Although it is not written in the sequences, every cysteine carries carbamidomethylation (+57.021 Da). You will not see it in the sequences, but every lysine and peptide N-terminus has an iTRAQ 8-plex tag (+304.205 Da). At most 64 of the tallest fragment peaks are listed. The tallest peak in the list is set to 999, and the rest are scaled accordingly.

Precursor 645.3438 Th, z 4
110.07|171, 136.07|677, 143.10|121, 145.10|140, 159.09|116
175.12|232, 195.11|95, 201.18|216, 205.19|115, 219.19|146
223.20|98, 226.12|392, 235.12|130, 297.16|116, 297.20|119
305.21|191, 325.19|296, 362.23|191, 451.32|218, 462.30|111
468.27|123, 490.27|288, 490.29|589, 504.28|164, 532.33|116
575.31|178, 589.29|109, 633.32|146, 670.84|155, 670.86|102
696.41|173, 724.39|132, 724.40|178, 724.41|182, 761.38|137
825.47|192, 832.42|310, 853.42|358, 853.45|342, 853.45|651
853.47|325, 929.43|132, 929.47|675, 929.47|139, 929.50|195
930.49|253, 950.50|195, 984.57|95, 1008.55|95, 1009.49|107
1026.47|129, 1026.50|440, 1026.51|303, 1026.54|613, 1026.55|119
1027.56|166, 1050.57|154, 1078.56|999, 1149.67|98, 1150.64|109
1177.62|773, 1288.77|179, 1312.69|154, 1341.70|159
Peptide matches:
1) GQPHEPQVYVLPPAQEELSR - firm
Mods: only the fixed ones; Share of listed intensity explained: 50%; Neutral mass: 2577.346 Da; Order not shown by the fragments: P3-H4, V10-L11, E17-S19
Assigned peaks: 110.07 is imm. H, 136.07 is imm. Y, 175.12 is y1, 195.11 is internal-PP, 226.12 is internal-QP, 235.12 is internal-PH, 297.16 is internal-PAQ, 305.21 is intact tag, 325.19 is internal-PQV, 362.23 is b1, 462.30 is a2, 490.29 is b2, 504.28 is y4, 633.32 is y5, 670.84 is b9++, 696.41 is a4, 724.40 is b4, 761.38 is y6, 825.47 is b12++, 832.42 is y7, 853.45 is b5, 929.47 is y8, 950.50 is b6, 1009.49 is y9-NH3, 1026.51 is y9, 1078.56 is b7, 1177.62 is b8

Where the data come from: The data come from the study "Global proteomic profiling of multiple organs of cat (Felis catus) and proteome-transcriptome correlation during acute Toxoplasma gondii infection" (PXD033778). Species: Felis catus. Sample conditions: time: 7 days post-infection. Protease for the digest: trypsin. Instrument | TripleTOF 5600.